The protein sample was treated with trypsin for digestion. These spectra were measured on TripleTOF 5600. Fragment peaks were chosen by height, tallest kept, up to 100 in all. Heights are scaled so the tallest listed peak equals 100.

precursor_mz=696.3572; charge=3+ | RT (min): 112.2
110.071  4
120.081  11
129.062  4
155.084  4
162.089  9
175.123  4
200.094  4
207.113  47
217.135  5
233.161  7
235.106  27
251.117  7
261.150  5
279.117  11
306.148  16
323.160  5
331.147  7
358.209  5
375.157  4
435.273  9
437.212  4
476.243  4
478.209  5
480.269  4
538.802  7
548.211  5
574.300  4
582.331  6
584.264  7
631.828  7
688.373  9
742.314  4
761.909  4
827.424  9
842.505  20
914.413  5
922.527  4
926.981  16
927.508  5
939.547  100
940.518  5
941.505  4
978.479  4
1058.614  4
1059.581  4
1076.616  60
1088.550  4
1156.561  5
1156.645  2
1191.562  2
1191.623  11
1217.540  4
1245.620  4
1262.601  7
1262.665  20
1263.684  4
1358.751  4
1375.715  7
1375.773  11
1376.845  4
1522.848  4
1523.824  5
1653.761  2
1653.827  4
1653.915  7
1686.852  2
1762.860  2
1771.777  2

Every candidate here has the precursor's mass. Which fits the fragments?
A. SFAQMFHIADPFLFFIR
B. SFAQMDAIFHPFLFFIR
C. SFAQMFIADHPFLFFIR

C
Matched ions (b and y): 12 for A, 12 for B and 17 for C.

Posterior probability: 99%
Fragment ions: imm. H at 110.071, imm. F at 120.081, a2 at 207.113, b2 at 235.106, int(MF) at 279.117, b3 at 306.148, int(PFL) at 358.209, y3 at 435.273, int(IADH) at 437.212, int(FAQM) at 478.209, y8²⁺ at 538.802, b5-NH3 at 548.211, y4 at 582.331, y10²⁺ at 631.828, y11²⁺ at 688.373, y12²⁺ at 761.909, y13²⁺ at 827.424, y6 at 842.505, y7-NH3 at 922.527, y15²⁺ at 926.981, y7 at 939.547, y8-NH3 at 1059.581, y8 at 1076.616, y9 at 1191.623, y10-NH3 at 1245.620, y10 at 1262.665, y11-NH3 at 1358.751, y11 at 1375.773, y12 at 1522.848